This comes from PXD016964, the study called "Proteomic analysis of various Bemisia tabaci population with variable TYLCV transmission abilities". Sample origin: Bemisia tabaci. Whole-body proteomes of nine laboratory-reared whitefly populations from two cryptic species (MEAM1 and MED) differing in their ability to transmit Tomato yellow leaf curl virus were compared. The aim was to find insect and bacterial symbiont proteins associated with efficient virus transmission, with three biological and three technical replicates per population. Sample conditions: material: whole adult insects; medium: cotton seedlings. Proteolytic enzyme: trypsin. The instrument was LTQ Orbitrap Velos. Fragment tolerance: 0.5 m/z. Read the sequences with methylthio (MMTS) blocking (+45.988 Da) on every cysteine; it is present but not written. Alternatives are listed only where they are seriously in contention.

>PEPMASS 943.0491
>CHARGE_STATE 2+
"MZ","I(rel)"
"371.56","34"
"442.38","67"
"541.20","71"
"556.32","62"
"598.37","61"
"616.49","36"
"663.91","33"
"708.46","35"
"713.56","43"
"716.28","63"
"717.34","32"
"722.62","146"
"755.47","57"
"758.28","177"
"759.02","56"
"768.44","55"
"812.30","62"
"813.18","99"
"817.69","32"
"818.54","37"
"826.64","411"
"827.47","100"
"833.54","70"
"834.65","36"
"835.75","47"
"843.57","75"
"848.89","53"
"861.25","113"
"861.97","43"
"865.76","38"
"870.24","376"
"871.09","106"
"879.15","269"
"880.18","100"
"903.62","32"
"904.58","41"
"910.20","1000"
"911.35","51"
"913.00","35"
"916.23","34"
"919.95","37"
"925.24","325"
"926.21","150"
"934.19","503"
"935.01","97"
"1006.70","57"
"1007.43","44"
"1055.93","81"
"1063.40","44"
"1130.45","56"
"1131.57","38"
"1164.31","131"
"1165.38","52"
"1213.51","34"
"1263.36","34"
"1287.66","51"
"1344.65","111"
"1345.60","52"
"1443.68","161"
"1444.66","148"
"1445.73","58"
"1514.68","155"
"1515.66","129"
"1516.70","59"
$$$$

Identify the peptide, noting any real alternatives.
AKIERPGQHITIVAHSK (0.90)

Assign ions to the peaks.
[(541.20, "y5"), (598.37, "b5"), (722.62, "y13(2+) or b13(2+)"), (758.28, "b14(2+)"), (826.64, "b15(2+)"), (870.24, "b16(2+)"), (934.19, "p-H2O(2+)"), (1130.45, "b10"), (1131.57, "b10 iso1"), (1213.51, "b11-H2O"), (1287.66, "y12"), (1344.65, "b12"), (1345.60, "b12 iso1"), (1443.68, "y13 or b13"), (1514.68, "b14"), (1515.66, "b14 iso1")]

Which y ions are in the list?
y5 and y12.

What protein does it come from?
Pyruvate dehydrogenase E1 component subunit beta (BEMITA_LOCUS13988, A0A9P0CEB1), residues 221 to 237; the same sequence is also encoded elsewhere (other genes: 1).

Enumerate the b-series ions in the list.
b5, b10, b12, b14, b15 and b16.